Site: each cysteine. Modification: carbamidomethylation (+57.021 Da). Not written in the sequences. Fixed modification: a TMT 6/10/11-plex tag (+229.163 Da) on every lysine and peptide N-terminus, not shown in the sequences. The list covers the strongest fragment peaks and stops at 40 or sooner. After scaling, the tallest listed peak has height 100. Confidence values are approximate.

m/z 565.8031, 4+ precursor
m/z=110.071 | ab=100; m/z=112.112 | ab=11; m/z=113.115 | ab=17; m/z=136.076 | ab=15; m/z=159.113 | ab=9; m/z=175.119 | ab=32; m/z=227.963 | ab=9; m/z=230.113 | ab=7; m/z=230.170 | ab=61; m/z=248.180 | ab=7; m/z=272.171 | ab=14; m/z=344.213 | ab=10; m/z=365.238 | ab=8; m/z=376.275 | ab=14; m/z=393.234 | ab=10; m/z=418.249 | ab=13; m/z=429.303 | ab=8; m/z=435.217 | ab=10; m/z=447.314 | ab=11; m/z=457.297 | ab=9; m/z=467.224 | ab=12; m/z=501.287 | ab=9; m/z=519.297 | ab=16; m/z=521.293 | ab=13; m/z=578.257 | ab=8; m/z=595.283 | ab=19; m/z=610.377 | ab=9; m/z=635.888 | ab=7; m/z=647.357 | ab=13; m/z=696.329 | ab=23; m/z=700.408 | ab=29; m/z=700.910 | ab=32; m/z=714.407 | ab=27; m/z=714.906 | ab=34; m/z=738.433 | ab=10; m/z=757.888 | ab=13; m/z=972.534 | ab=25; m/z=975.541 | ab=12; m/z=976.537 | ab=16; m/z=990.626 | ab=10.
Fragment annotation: y1 +R 175.119, y3 +YE 467.224, y4 +Q 595.283, y5 +T 696.329, y12++ 757.888, b2 +ST 418.249, b3 +T 519.297, b4 +Q 647.357, b11++ 714.407, y4-NH3 578.257, b3-H2O 501.287, internal TQ 230.113, imm(H) 110.071, imm(Y) 136.076, cleaved tag 230.170, b11++ 13C 714.906
Candidate sequences:
1. STTQVSVRPLEHTQYER (0.99)
Share of listed intensity explained: 56%
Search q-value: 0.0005
Source protein: Dolichyl-diphosphooligosaccharide--protein glycosyltransferase 48 kDa subunit (Ost48, Q24319)
Position in protein: 388-404
Organism: Drosophila melanogaster
Precursor neutral mass: 2259.183 Da
Peptide ends: one end was not made by the enzyme
Residues the ladder does not order: S1-T2, S6-E11, Y15-E16

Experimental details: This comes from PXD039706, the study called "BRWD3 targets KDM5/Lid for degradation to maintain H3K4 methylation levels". This one is from Drosophila melanogaster. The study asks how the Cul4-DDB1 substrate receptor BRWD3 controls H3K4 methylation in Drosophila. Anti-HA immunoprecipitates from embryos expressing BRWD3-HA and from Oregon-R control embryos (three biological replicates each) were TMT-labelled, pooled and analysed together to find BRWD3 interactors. Sample conditions: material: embryos; time: 18-24 h after egg laying; extract: anti-HA immunoprecipitation; mixed conditions: BRWD3-HA IP and Oregon-R control IP, 3 replicates each. Cleaved with trypsin. MS2 spectra: HCD, acquired on Orbitrap Fusion.